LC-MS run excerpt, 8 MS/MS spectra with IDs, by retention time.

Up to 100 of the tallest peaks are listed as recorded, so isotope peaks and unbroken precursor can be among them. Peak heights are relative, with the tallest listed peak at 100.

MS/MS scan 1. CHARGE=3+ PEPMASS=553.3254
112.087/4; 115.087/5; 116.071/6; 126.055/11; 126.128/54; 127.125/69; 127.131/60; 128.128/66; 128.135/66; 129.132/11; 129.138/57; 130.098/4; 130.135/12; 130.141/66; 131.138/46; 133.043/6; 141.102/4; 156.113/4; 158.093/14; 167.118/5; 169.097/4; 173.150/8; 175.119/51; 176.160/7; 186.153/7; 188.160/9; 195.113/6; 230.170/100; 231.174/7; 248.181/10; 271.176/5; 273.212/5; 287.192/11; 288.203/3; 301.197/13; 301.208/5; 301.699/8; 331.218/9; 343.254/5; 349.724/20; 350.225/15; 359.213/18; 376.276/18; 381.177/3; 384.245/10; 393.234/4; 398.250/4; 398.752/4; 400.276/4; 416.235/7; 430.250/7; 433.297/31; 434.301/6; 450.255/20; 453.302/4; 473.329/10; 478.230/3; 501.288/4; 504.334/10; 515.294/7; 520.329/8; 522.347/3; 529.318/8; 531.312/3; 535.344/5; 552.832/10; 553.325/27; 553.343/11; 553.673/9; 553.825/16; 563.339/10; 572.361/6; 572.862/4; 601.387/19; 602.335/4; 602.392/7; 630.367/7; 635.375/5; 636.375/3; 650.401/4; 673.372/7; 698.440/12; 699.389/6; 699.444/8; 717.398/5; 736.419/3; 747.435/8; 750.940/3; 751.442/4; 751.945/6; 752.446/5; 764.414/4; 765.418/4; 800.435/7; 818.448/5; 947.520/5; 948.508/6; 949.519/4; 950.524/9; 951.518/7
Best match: [+229.1629]-GPPPGEPPPPAGK[+229.1629] with an M+2 precursor [secure, 99%]
Peak assignments: 230.170 cleaved tag, 127.125 reporter, 128.128 reporter, 130.141 reporter, 128.135 reporter, 127.131 reporter, 129.138 reporter, 126.128 reporter, 131.138 reporter, 433.297 y2, 349.724 y5²⁺, 601.387 y4, 376.276 y1, 350.225 y5²⁺ 13C, 301.197 y4²⁺, 698.440 y5, 130.135 reporter, 287.192 b1, 129.132 reporter, 504.334 y3, 384.245 b2, 699.444 y5 13C, 301.699 y4²⁺ 13C, 231.174 cleaved tag 13C, 602.392 y4 13C, 434.301 y2 13C, 635.375 b5, 764.414 b6, 765.418 b6 13C, 398.250 y6²⁺, 398.752 y6²⁺ 13C, 453.302 a3, 381.177 internal-PPGE, 736.419 a6, 636.375 b5 13C, 478.230 internal-PPPGE

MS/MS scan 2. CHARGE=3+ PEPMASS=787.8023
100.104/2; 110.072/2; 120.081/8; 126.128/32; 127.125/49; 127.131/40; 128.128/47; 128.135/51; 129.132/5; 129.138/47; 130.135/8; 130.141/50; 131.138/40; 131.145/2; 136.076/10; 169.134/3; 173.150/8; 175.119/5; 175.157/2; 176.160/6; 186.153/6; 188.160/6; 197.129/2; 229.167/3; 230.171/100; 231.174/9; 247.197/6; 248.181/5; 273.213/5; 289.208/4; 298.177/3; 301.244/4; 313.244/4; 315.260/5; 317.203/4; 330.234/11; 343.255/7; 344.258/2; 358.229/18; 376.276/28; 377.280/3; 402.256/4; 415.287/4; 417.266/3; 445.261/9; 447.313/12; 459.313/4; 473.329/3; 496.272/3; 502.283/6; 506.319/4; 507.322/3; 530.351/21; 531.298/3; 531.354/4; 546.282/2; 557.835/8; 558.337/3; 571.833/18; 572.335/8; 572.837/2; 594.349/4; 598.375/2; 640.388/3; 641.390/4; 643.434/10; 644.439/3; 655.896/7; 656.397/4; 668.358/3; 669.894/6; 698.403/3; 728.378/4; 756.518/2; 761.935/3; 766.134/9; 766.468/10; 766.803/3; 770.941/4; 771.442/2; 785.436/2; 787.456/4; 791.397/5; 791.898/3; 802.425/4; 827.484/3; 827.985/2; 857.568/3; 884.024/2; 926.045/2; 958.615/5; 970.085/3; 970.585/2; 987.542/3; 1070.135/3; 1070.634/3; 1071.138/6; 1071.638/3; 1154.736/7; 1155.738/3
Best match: [+229.1629]-QSGPEGK[+229.1629]PVTTLLM[+15.9949]AK[+229.1629] with an M+1 precursor [secure, 99%]
Species: Emiliania huxleyi
Peak assignments: 230.171 cleaved tag, 128.135 reporter, 130.141 reporter, 127.125 reporter, 129.138 reporter, 128.128 reporter, 131.138 reporter, 127.131 reporter, 126.128 reporter, 376.276 y1, 530.351 y3-CH4SO, 358.229 b1, 571.833 b7²⁺, 447.313 y2, 330.234 a1, 643.434 y4-CH4SO, 766.468 prec-CH4SO³⁺ 13C, 766.134 prec-CH4SO³⁺, 231.174 cleaved tag 13C, 445.261 b2, 130.135 reporter, 572.335 b7²⁺ 13C, 1154.736 y9-CH4SO, 669.894 b9²⁺, 502.283 b3, 958.615 y7-CH4SO, 129.132 reporter, 728.378 b5, 531.354 y3-CH4SO 13C, 770.941 b11²⁺, 594.349 y3, 417.266 a2, 644.439 y4-CH4SO 13C, 827.484 b12²⁺, 766.803 prec-CH4SO³⁺ 13C2, 857.568 y6-CH4SO, 1155.738 y9-CH4SO 13C, 761.935 b11-H2O²⁺, 377.280 y1 13C, 298.177 internal-PVT, 572.837 b7²⁺ 13C2, 771.442 b11²⁺ 13C, 827.985 b12²⁺ 13C, 884.024 b13²⁺, 131.145 reporter, 756.518 y5-CH4SO

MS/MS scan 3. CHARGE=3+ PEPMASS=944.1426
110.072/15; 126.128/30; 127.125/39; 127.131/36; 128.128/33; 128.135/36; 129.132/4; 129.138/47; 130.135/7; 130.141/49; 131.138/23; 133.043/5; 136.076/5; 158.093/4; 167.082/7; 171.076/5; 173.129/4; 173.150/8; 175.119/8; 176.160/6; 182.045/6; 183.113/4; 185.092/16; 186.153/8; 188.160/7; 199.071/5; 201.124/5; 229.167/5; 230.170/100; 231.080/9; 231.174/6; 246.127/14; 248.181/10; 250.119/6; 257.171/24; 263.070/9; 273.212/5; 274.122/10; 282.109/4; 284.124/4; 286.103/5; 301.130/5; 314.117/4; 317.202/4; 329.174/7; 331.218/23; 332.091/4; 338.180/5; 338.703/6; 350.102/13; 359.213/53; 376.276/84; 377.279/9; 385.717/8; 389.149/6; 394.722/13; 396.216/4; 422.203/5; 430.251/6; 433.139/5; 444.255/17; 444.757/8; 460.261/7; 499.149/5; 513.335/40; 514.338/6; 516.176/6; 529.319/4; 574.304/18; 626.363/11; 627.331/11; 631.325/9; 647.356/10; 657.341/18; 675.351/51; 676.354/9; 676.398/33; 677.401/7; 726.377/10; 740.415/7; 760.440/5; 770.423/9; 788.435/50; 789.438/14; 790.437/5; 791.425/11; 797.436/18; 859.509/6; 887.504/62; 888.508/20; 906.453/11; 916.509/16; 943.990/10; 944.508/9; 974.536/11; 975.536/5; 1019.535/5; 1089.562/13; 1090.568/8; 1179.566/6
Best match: [+229.1629]-ETNTLVSDM[+15.9949]TTVIC[+57.0215]LDDYHK[+229.1629] with an M+1 precursor [secure, 99%]
Peak assignments: 230.170 cleaved tag, 376.276 y1, 887.504 b6, 359.213 b1, 675.351 b4, 788.435 b5, 130.141 reporter, 129.138 reporter, 513.335 y2, 127.125 reporter, 128.135 reporter, 127.131 reporter, 128.128 reporter, 676.398 y3, 126.128 reporter, 257.171 y2²⁺, 131.138 reporter, 331.218 a1, 888.508 b6 13C, 657.341 b4-H2O, 574.304 b3, 110.072 H immonium, 789.438 b5 13C, 246.127 internal-IC[+57.0215]-CO, 1089.562 b8, 350.102 internal-SDM[+15.9949], 791.425 y4, 906.453 y5, 974.536 b7, 274.122 internal-IC[+57.0215], 647.356 a4, 676.354 b4 13C, 377.279 y1 13C, 770.423 b5-H2O, 263.070 internal-DM[+15.9949], 1090.568 b8 13C, 130.135 reporter, 460.261 b2, 677.401 y3 13C, 1179.566 y7, 514.338 y2 13C, 389.149 internal-C[+57.0215]LD, 231.174 cleaved tag 13C, 338.703 y3²⁺, 859.509 a6, 760.440 a5, 136.076 Y immonium, 133.043 C(cam) immonium, 301.130 internal-YH, 201.124 internal-TV, 790.437 b5 13C2, 975.536 b7 13C, 1019.535 y6, 183.113 internal-TV-H2O, 129.132 reporter, 396.216 y4²⁺, 173.129 internal-TV-CO, 332.091 internal-SDM[+15.9949]-H2O

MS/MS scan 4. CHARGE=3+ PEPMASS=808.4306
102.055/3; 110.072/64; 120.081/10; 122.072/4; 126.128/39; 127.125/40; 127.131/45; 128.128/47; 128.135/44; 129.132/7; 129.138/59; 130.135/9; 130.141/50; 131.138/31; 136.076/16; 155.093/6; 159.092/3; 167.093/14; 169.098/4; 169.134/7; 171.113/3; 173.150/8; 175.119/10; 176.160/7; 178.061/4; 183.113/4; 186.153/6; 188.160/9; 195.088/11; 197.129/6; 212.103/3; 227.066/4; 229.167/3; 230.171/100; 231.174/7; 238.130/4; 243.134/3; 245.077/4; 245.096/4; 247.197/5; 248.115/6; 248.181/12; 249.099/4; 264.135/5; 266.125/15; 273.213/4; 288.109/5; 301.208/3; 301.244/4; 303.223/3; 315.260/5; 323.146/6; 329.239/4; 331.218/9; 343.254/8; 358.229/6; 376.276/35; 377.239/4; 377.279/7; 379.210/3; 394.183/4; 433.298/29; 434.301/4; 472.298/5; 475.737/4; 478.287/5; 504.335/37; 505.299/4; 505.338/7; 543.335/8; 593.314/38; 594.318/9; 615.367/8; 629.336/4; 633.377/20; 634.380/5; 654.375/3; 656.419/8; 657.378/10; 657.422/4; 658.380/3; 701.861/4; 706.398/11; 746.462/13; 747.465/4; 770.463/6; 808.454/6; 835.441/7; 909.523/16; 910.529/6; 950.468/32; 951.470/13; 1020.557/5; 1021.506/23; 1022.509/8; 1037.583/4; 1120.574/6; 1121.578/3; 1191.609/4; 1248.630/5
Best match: [+229.1629]-TFDLEDAVAGHQYLEAGK[+229.1629] with an M+1 precursor [secure, 99%]
Peak assignments: 230.171 cleaved tag, 110.072 H immonium, 129.138 reporter, 130.141 reporter, 128.128 reporter, 127.131 reporter, 128.135 reporter, 127.125 reporter, 126.128 reporter, 593.314 b3, 504.335 y3, 376.276 y1, 950.468 b6, 131.138 reporter, 433.298 y2, 1021.506 b7, 633.377 y4, 136.076 Y immonium, 909.523 y6, 266.125 internal-HQ, 167.093 internal-GH-CO, 746.462 y5, 951.470 b6 13C, 195.088 internal-GH, 706.398 b4, 120.081 F immonium, 130.135 reporter, 331.218 b1, 594.318 b3 13C, 1022.509 b7 13C, 615.367 y4-H2O, 231.174 cleaved tag 13C, 129.132 reporter, 505.338 y3 13C, 835.441 b5, 377.279 y1 13C, 323.146 internal-GHQ, 910.529 y6 13C, 1120.574 b8, 1248.630 b10, 478.287 b2, 634.380 y4 13C, 1020.557 y7-NH3, 227.066 internal-ED-H2O, 1191.609 b9, 747.465 y5 13C, 434.301 y2 13C, 245.077 internal-ED, 1037.583 y7, 394.183 internal-AGHQ, 238.130 internal-HQ-CO, 1121.578 b8 13C, 303.223 a1, 102.055 E immonium, 171.113 internal-AV, 243.134 internal-LE

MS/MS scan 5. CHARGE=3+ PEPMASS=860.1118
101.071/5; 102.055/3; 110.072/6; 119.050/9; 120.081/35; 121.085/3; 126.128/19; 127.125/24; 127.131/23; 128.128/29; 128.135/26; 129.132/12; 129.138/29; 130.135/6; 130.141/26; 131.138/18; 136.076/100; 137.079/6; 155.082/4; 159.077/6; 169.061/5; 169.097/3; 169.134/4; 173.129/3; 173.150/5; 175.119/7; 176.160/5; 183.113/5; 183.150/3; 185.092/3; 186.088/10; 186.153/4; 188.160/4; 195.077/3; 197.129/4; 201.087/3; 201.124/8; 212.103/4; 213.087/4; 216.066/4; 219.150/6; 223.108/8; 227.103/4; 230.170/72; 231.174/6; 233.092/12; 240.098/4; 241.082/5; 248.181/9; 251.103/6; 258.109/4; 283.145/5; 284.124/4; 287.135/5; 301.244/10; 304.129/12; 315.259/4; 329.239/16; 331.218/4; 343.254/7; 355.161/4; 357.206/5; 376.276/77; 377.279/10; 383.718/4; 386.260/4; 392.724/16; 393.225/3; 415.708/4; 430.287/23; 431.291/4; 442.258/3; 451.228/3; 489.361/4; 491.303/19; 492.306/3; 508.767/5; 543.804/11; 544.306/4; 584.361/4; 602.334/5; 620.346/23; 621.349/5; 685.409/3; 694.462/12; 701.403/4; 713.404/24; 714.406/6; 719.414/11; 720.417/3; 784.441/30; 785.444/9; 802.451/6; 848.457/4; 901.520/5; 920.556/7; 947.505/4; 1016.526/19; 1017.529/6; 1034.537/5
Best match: [+229.1629]-VTPGEAYSYFVTGQEVEDK[+229.1629] with an M+1 precursor [secure, 99%]
Species: Emiliania huxleyi
Peak assignments: 136.076 Y immonium, 376.276 y1, 230.170 cleaved tag, 120.081 F immonium, 784.441 b6, 128.128 reporter, 129.138 reporter, 130.141 reporter, 128.135 reporter, 713.404 b5, 127.125 reporter, 430.287 b2, 127.131 reporter, 620.346 y3, 126.128 reporter, 491.303 y2, 1016.526 b8-H2O, 131.138 reporter, 329.239 b1, 233.092 internal-YS-H2O, 129.132 reporter, 719.414 y4, 186.088 internal-GQ, 301.244 a1, 377.279 y1 13C, 785.444 b6 13C, 201.124 internal-VT, 223.108 internal-YS-CO, 1017.529 b8-H2O 13C, 714.406 b5 13C, 251.103 internal-YS, 130.135 reporter, 159.077 internal-TG, 231.174 cleaved tag 13C, 137.079 Y immonium 13C, 621.349 y3 13C, 101.071 Q immonium, 183.113 internal-VT-H2O, 602.334 y3-H2O, 1034.537 b8, 287.135 internal-TGQ, 155.082 internal-PG, 284.124 internal-PGE, 584.361 b4, 240.098 internal-QE-H2O, 431.291 b2 13C, 848.457 y5, 701.403 y4-H2O, 258.109 internal-QE, 947.505 b7, 355.161 internal-PGEA, 201.087 internal-EA, 121.085 F immonium 13C, 173.129 internal-VT-CO, 492.306 y2 13C, 685.409 a5, 102.055 E immonium, 720.417 y4 13C

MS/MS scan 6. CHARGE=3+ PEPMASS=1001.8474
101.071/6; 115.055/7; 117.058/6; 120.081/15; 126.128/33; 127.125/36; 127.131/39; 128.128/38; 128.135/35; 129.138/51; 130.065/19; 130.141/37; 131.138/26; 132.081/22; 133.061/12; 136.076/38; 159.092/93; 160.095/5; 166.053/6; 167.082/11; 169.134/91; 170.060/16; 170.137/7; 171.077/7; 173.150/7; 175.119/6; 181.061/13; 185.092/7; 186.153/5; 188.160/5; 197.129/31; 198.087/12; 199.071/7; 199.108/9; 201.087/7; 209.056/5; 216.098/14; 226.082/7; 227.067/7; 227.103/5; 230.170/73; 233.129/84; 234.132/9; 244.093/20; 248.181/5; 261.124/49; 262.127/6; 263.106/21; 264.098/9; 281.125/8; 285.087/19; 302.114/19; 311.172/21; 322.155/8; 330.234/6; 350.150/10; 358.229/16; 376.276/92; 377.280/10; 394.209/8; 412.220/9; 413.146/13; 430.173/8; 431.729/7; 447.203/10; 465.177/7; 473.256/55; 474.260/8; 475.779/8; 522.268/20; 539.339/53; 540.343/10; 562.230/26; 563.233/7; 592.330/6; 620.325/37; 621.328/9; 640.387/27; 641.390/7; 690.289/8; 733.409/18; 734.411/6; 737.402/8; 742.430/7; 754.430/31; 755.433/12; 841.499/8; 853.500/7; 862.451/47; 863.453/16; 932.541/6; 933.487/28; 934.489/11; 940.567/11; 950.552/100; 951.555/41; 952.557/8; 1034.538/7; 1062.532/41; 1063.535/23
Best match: [+229.1629]-QDFLEAEPYWDQSTIPVNTYK[+229.1629] with an M+1 precursor [secure, 99%]
Peak assignments: 950.552 y6, 159.092 W immonium, 376.276 y1, 169.134 internal-PV-CO, 233.129 internal-PY-CO, 230.170 cleaved tag, 473.256 b2, 539.339 y2, 129.138 reporter, 261.124 internal-PY, 862.451 b5, 951.555 y6 13C, 1062.532 b7, 127.131 reporter, 136.076 Y immonium, 128.128 reporter, 130.141 reporter, 620.325 b3, 127.125 reporter, 128.135 reporter, 126.128 reporter, 197.129 internal-PV, 754.430 y4, 933.487 b6, 640.387 y3, 131.138 reporter, 562.230 internal-PYWD, 1063.535 b7 13C, 311.172 internal-PVN, 244.093 internal-DQ, 302.114 internal-WD, 733.409 b4, 358.229 b1, 863.453 b5 13C, 120.081 F immonium, 216.098 internal-QS, 198.087 internal-QS-H2O, 755.433 y4 13C, 934.489 b6 13C, 377.280 y1 13C, 540.343 y2 13C, 447.203 internal-PYW, 350.150 internal-YW, 199.108 internal-EP-CO, 412.220 internal-PVNT, 621.328 b3 13C, 234.132 internal-PY-CO 13C, 475.779 y6²⁺, 430.173 internal-WDQ, 737.402 y4-NH3, 690.289 internal-PYWDQ, 952.557 y6 13C2, 474.260 b2 13C, 322.155 internal-YW-CO, 1034.538 a7, 563.233 internal-PYWD 13C, 201.087 internal-EA, 853.500 y5, 170.137 internal-PV-CO 13C, 465.177 internal-YWD, 641.390 y3 13C, 734.411 b4 13C, 592.330 a3, 330.234 a1, 932.541 y6-H2O, 101.071 Q immonium, 262.127 internal-PY 13C, 160.095 W immonium 13C, 227.103 internal-EP

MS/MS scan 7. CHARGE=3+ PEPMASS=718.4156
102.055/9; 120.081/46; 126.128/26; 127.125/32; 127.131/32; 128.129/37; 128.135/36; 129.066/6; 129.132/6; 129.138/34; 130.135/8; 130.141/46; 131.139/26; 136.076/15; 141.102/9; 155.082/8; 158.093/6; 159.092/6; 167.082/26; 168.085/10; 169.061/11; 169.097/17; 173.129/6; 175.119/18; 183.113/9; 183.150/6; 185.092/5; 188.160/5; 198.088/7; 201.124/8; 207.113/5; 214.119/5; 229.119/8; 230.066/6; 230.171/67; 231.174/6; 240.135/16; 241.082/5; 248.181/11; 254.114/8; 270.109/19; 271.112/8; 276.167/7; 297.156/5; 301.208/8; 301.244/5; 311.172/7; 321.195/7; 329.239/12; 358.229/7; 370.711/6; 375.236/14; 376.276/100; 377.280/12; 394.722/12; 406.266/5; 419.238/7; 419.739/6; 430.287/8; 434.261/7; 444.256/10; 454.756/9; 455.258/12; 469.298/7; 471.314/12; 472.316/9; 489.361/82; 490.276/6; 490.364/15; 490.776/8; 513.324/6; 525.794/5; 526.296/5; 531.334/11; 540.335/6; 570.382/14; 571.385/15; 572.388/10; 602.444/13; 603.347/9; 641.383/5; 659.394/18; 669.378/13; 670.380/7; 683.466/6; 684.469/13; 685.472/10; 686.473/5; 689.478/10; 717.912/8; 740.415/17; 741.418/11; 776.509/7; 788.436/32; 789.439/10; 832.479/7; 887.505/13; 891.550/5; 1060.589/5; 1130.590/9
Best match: [+229.1629]-VTTQEVEGGVFSSLLK[+229.1629] with an M+1 precursor [secure, 99%]
Peak assignments: 376.276 y1, 489.361 y2, 230.171 cleaved tag, 130.141 reporter, 120.081 F immonium, 128.129 reporter, 128.135 reporter, 129.138 reporter, 127.131 reporter, 127.125 reporter, 788.436 b5, 131.139 reporter, 126.128 reporter, 659.394 b4, 490.364 y2 13C, 887.505 b6, 602.444 y3, 329.239 b1, 377.280 y1 13C, 531.334 b3, 789.439 b5 13C, 689.478 y4, 1130.590 b9, 102.055 E immonium, 430.287 b2, 130.135 reporter, 776.509 y5, 513.324 b3-H2O, 129.132 reporter, 231.174 cleaved tag 13C, 540.335 y8²⁺, 641.383 b4-H2O, 214.119 internal-GGV, 301.244 a1

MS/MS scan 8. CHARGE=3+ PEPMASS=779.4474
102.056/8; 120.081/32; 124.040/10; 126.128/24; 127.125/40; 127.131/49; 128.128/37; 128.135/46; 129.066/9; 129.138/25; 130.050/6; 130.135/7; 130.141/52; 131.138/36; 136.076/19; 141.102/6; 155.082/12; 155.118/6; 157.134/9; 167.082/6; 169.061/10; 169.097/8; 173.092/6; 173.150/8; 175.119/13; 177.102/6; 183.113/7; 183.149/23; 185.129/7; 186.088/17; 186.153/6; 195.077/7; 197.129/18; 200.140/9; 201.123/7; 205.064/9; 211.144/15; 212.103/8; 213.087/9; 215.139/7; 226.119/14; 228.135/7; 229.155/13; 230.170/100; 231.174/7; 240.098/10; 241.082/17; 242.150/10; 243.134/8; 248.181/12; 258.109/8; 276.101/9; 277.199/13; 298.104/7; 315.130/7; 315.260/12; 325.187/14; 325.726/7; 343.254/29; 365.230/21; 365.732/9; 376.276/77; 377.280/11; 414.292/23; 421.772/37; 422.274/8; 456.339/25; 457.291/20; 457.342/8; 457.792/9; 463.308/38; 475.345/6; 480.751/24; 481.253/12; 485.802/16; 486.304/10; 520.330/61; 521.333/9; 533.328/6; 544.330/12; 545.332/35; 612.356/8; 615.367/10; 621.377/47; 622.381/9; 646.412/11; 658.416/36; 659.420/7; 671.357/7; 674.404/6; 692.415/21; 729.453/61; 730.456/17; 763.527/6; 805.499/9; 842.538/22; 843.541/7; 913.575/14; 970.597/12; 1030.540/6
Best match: [+229.1629]-LAMIAIAGM[+15.9949]VGQELATGSK[+229.1629] with an M+1 precursor [secure, 99%]
Peak assignments: 230.170 cleaved tag, 376.276 y1, 729.453 b5, 520.330 y3, 130.141 reporter, 127.131 reporter, 621.377 y4, 128.135 reporter, 127.125 reporter, 463.308 y2, 128.128 reporter, 131.138 reporter, 658.416 b4, 545.332 b3, 343.254 b1, 129.138 reporter, 126.128 reporter, 414.292 b2, 842.538 b6, 692.415 y5, 730.456 b5 13C, 913.575 b7, 970.597 b8, 315.260 a1, 377.280 y1 13C, 242.150 internal-IAG, 521.333 y3 13C, 805.499 y6, 622.381 y4 13C, 276.101 internal-AGM[+15.9949], 102.056 E immonium, 659.420 b4 13C, 130.135 reporter, 843.541 b6 13C, 231.174 cleaved tag 13C, 315.130 internal-GQE, 674.404 y5-H2O

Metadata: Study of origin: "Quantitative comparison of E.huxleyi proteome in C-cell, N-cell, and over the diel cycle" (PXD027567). The sample material stems from Emiliania huxleyi. Peptides were generated by digestion with trypsin. Fragmentation was carried out by HCD, with Q Exactive HF as the instrument.